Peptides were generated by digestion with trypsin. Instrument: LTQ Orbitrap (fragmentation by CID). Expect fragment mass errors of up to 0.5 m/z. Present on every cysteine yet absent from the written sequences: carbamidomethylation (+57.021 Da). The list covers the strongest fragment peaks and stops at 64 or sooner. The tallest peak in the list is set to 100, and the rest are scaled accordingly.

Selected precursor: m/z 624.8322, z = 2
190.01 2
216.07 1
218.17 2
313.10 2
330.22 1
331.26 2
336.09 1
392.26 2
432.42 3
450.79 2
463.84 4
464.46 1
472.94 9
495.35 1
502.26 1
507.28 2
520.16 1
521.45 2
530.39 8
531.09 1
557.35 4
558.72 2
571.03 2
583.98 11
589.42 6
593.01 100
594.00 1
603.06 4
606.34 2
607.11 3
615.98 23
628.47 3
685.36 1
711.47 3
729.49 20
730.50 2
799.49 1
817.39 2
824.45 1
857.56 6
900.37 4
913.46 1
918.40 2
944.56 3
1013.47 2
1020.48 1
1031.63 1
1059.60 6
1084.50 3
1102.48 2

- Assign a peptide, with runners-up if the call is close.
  {"[Acetyl]-M[Oxidation]DSKTPVTLAK": 0.99}

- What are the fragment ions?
  190.01 b1, 218.17 y2, 331.26 y3, 392.26 b3, 432.42 y4, 463.84 y9-H2O 2+, 472.94 y9 2+, 521.45 y10-H2O 2+, 530.39 y10 2+, 615.98 p-H2O 2+, 628.47 y6, 711.47 y7-H2O, 729.49 y7, 730.50 y7 13C, 817.39 b7, 857.56 y8, 900.37 b8-H2O, 944.56 y9, 1013.47 b9-H2O, 1059.60 y10, 1084.50 b10-H2O

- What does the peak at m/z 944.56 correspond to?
  That's y9 at m/z 944.56, in other words the last 9 residues (SKTPVTLAK), charge 1+.